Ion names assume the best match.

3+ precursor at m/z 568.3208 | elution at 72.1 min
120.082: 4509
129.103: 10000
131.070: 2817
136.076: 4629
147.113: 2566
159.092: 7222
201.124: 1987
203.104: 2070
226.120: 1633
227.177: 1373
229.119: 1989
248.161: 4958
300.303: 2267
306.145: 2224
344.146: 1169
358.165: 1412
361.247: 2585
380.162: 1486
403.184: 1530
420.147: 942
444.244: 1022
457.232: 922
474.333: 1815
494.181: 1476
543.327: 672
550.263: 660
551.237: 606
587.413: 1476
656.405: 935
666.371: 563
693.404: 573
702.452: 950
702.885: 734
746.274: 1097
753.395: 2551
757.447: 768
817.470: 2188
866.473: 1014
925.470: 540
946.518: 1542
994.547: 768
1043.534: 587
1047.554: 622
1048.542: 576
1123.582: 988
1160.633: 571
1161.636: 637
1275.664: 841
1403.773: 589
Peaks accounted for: 147.113 [y1] | 248.161 [y2] | 361.247 [y3] | 474.333 [y4] | 587.413 [y5] | 702.452 [y6] | 817.470 [y7] | 946.518 [y8] | 1047.554 [y9] | 1160.633 [y10] | 1275.664 [y11] | 1403.773 [y12] | 656.405 [b6] | 757.447 [b7] | 129.103 [y1-18] | 550.263 [b10-17^2] | 344.146 [int(DDL)] | 444.244 [int(SIKD)] | 457.232 [int(DDLL)] | 1161.636 [y10+i]
ID: VSIKDLTEDDLLITK, 99%
Modified residues: none | Elemental formula: C75H131N17O27 | Calculated monoisotopic mass: 1701.9400 Da | Protein: Coronin (PF3D7_1251200, Q8I4S2) | Species: Plasmodium falciparum | Measured neutral mass: 1701.941 Da

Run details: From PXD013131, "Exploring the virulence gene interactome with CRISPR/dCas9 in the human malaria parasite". Sample species: Plasmodium falciparum 3D7. The sample: strain: 3D7. Protease: trypsin. Measured on Q Exactive HF-X (HCD).